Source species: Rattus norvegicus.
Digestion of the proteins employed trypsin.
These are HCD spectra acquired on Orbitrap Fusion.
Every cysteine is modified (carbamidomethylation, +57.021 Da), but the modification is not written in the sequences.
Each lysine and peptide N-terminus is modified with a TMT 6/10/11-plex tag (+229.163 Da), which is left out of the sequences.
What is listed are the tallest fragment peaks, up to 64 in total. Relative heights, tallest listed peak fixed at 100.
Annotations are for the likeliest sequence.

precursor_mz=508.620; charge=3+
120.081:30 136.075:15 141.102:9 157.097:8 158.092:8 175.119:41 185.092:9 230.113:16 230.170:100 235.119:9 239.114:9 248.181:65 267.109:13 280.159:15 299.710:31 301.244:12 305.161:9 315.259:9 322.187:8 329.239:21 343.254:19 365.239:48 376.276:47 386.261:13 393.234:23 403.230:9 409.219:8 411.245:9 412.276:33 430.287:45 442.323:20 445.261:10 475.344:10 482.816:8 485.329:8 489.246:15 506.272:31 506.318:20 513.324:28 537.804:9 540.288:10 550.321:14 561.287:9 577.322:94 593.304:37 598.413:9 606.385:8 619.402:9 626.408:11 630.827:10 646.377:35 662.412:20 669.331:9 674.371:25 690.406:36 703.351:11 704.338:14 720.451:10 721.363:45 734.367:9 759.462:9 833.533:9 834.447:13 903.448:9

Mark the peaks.
175.12: y1 +R, 322.19: y2 +F, 409.22: y3 +S, 506.27: y4 +P, 593.30: y5 +S, 721.36: y6 +Q, 834.45: y7 +L, 329.24: b1 +V, 430.29: b2 +T, 577.32: b3 +M[+15.9949], 690.41: b4 +I, 158.09: y1-NH3, 305.16: y2-NH3, 489.25: y4-NH3, 703.35: y6-H2O, 704.34: y6-NH3, 412.28: b2-H2O, 513.32: b3-CH4SO, 626.41: b4-CH4SO, 301.24: a1, 662.41: a4, 120.08: imm. F, 230.17: tag ion

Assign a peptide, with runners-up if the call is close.
VTM[+15.9949]ILQSPSFR (99%)

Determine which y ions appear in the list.
y1, y2, y3, y4, y5, y6 and y7.

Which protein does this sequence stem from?
Beta-adducin (Add2, Q05764), residues 54 to 64.

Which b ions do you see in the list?
b1, b2, b3 and b4.

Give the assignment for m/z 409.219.
mz=409.219; ion=y3; description=the last 3 residues (SFR), charge 1+